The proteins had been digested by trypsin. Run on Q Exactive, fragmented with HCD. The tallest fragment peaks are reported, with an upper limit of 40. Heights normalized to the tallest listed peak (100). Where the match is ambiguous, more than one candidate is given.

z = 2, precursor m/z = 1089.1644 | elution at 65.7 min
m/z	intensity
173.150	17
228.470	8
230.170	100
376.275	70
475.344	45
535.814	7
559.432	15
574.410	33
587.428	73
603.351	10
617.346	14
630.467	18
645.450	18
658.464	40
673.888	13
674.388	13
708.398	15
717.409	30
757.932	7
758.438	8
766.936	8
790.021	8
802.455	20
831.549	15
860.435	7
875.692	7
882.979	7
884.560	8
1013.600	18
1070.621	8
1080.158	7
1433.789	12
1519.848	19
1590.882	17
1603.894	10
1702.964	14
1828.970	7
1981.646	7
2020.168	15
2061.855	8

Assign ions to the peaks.
376.275: y1 +K[+229.1629] | 475.344: y2 +V | 574.410: y3 +V | 645.450: y4 +A | 831.549: y6 +SV | 1519.848: y12 | 1590.882: y13 +A | 587.428: b1 +[+229.1629]-K[+229.1629] | 658.464: b2 +A | 884.560: b4 +PE | 1013.600: b5 +E | 1070.621: b6 +G | 617.346: b7(2+) +Y | 673.888: b8(2+) +L | 1433.789: b9 +S | 717.409: b9(2+) | 766.936: b10(2+) +V | 1603.894: b11 +A | 802.455: b11(2+) | 1702.964: b12 +V | 708.398: b9-18(2+) | 757.932: b10-18(2+) | 559.432: a1 | 630.467: a2 | 1080.158: prec-18(2+) | 230.170: intact tag | 674.388: b8(2+) 13C | 758.438: b10-18(2+) 13C

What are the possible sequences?
[+229.1629]-K[+229.1629]APEEGYLSVAVVK[+229.1629]
Conf.: 99%

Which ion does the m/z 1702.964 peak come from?
The annotation at m/z 1702.964 is b12, which stands for the first 12 residues (KAPEEGYLSVAV), charge 1+.

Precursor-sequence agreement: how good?
The expected m/z is 1089.1611, making the error +3.1 ppm.

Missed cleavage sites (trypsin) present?
Cleavage was missed after K1, for a total of 1.

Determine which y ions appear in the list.
y1, y2, y3, y4, y6, y12 and y13.